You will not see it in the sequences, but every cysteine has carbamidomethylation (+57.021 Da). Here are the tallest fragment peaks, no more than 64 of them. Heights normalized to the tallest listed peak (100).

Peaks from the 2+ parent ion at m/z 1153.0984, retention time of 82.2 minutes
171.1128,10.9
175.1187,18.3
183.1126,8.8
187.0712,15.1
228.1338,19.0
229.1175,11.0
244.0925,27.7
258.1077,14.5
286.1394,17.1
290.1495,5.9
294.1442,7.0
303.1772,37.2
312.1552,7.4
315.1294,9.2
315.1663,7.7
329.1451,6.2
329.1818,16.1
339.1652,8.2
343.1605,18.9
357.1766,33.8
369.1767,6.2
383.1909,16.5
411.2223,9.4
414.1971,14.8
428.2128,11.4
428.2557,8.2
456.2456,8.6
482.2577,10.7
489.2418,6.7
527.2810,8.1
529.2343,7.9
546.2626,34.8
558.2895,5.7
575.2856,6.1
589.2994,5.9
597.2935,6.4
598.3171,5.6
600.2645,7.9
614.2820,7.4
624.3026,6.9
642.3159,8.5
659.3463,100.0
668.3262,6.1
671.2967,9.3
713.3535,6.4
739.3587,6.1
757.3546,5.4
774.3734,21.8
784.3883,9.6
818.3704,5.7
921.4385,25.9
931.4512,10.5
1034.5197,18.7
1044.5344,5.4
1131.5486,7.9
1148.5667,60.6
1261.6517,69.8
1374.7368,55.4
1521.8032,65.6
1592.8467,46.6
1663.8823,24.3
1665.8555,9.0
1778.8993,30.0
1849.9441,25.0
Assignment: LGGEVADAAFIINLFDLGGEQR, 99%
Precursor mass error: +3.1 ppm
Explained intensity: 81%
Backbone bonds with an ion: 19 of 21
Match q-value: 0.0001
Protein's organism: Escherichia coli
Precursor neutral mass: 2304.182 Da
Order not shown by the fragments: L1-G2, G19-E20
Ion assignments: y(1) = 175.1187, y(2) = 303.1772, y(4) = 489.2418, y(5) = 546.2626, y(6) = 659.3463, y(7) = 774.3734, y(8) = 921.4385, y(9) = 1034.5197, y(10) = 1148.5667, y(11) = 1261.6517, y(12) = 1374.7368, y(13) = 1521.8032, y(14) = 1592.8467, y(15) = 1663.8823, y(16) = 1778.8993, y(17) = 1849.9441, b(2) = 171.1128, b(3) = 228.1338, b(4) = 357.1766, b(5) = 456.2456, b(6) = 527.2810, b(9) = 784.3883, b(10) = 931.4512, b(11) = 1044.5344, y(5)-NH3 = 529.2343, y(10)-NH3 = 1131.5486, b(4)-H2O = 339.1652, b(7)-H2O = 624.3026, a(4) = 329.1818, GE internal = 187.0712, EV internal = 229.1175, GGE internal = 244.0925, EQ internal = 258.1077, GEV internal = 286.1394, AAF internal = 290.1495, GEQ internal = 315.1294, ADAA internal = 329.1451, GGEV internal = 343.1605

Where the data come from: The biological source of the sample is Escherichia coli. Protease for the digest: trypsin. The spectra come from Q Exactive, and fragmentation was by HCD.